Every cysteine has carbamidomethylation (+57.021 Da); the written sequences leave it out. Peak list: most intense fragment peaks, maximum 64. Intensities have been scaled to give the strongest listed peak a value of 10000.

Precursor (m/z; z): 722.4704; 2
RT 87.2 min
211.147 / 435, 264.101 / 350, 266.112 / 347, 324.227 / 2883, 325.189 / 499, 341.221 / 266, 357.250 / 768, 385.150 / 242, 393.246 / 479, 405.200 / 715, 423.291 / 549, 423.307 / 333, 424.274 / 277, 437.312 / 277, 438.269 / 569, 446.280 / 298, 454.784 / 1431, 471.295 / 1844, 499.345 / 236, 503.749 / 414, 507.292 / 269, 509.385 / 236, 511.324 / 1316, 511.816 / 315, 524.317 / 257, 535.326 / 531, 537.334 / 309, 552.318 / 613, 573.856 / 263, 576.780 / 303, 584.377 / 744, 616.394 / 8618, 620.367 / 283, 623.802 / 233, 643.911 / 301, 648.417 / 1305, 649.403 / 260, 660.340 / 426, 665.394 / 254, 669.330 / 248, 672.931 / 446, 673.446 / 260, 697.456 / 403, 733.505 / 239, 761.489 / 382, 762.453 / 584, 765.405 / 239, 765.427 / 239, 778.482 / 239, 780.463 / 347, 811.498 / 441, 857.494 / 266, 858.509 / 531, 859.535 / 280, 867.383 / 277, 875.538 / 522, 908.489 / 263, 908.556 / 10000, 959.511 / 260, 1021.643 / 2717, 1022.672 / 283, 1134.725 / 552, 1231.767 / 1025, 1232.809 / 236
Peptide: VIPILPNLINPIK
Match confidence: weak
Other contenders: VIPLLPNLINPIK (weak)
The I/L forms fit the peaks equally well.
Measured neutral mass: 1442.926 Da
Ions assigned (first sequence): internal-IPI 324.227; internal-LPN 325.189; internal-NLI 341.221; y3 357.250; b4 423.291; internal-IPIL 437.312; internal-ILPN 438.269; y8²⁺ 454.784; y4 471.295; y9²⁺ 511.324; internal-PILPN 535.326; internal-PNLIN 552.318; y5 584.377; y11²⁺ 616.394; y12²⁺ 672.931; y6 697.456; y7 811.498; y8 908.556; y9 1021.643; y10 1134.725; y11 1231.767

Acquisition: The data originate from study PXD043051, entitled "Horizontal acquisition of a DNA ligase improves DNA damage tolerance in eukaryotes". Taxon: Adineta vaga. Experimental condition: material: whole animal soluble protein extract. Proteins were proteolysed with trypsin. Mass spectrometer used: timsTOF Pro.